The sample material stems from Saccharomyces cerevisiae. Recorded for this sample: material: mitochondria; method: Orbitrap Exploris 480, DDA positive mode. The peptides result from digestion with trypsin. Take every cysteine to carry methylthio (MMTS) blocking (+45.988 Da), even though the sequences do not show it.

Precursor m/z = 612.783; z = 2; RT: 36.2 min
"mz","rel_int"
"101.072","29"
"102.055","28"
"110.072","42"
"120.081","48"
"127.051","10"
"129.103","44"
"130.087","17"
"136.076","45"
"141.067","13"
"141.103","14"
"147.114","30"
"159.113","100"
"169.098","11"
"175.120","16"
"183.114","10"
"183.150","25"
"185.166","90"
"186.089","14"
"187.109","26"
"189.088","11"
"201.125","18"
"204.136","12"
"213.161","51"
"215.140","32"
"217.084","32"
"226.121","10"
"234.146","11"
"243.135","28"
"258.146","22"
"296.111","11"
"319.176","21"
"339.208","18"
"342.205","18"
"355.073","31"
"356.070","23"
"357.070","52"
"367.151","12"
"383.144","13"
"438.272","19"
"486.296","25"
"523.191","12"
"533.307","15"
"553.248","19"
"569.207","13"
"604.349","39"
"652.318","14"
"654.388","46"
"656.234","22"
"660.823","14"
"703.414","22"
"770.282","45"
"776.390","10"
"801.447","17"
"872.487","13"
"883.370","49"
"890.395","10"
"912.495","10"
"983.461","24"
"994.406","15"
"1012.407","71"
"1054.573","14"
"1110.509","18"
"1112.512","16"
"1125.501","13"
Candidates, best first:
#1 VLELNSGECSK, 0.99
Chemical formula: C49H85N13O19S2
Monoisotopic mass: 1223.5526 Da
Matched intensity: 33%
Bonds covered: 9 of 10
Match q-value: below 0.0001
Protein match: Serine--tRNA ligase, mitochondrial (DIA4, P38705)
Location: 264-274
Species: Saccharomyces cerevisiae
Order not shown by the fragments: G7-E8
Marked peaks:
147.114  y1
234.146  y2
383.144  y3
569.207  y5
656.234  y6
770.282  y7
883.370  y8
1012.407  y9
1125.501  y10
213.161  b2
342.205  b3
129.103  y1-H2O
130.087  y1-NH3
994.406  y9-H2O
185.166  a2
102.055  E immonium